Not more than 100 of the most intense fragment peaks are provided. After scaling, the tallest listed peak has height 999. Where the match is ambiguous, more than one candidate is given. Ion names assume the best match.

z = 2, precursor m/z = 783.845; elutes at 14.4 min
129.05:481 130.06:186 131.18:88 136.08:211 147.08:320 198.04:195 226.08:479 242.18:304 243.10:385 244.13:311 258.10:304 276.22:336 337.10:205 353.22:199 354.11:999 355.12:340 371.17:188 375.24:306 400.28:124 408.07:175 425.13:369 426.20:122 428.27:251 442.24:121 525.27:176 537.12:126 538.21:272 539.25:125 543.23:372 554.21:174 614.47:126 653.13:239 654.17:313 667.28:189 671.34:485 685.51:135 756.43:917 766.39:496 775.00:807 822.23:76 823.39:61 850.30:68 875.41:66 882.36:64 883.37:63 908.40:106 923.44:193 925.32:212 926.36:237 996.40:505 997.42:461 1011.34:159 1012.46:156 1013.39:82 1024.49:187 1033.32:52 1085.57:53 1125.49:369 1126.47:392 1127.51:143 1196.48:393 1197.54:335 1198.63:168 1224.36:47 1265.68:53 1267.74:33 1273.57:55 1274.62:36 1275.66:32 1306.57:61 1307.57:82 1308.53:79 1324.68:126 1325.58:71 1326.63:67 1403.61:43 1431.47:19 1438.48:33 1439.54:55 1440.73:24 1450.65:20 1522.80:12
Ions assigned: 354.11 = b3-NH3 | 775.00 = parent-H2O^2+ | 996.40 = y8 | 129.05 = y1-H2O | 226.08 = b2-NH3 | 1196.48 = y10 | 243.10 = b2 | 543.23 = a5 | 1125.49 = y9 | 425.13 = b4-NH3 | 355.12 = b3-NH3 iso1 | 276.22 = y2 | 1197.54 = y10 iso1 | 147.08 = y1 | 375.24 = y3 | 258.10 = y2-H2O | 538.21 = y4 | 925.32 = y7 | 136.08 = immonium Y | 353.22 = b3-H2O | 667.28 = y5 | 371.17 = b3 | 554.21 = b5-NH3 | 1011.34 = b9-H2O | 1324.68 = y11 | 539.25 = y4 iso1 | 426.20 = b4-NH3 iso1 | 442.24 = b4 | 908.40 = y7-NH3 | 1307.57 = y11-NH3 | 1308.53 = y11-NH3 iso1 | 1325.58 = y11 iso1 | 882.36 = b8-H2O | 1306.57 = y11-H2O | 1273.57 = b11-H2O | 1403.61 = b12-NH3 | 1438.48 = y12
Sequence: QNQAEAEEEYVEK
How sure: strong, 90%
Other possibilities: none
Modifications: none
Monoisotopic mass: 1565.6845 Da
Share of listed intensity explained: 56%
Precursor neutral mass: 1565.675 Da

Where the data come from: The specimen is from Xenopus laevis. The sample: material: egg extract; extract: biotinylated H3.3 N-terminal tail peptide pull-down, streptavidin beads. Digestion: trypsin. Fragmentation: HCD; instrument: Orbitrap Fusion. MS2 resolution: low (0.5 m/z tolerance).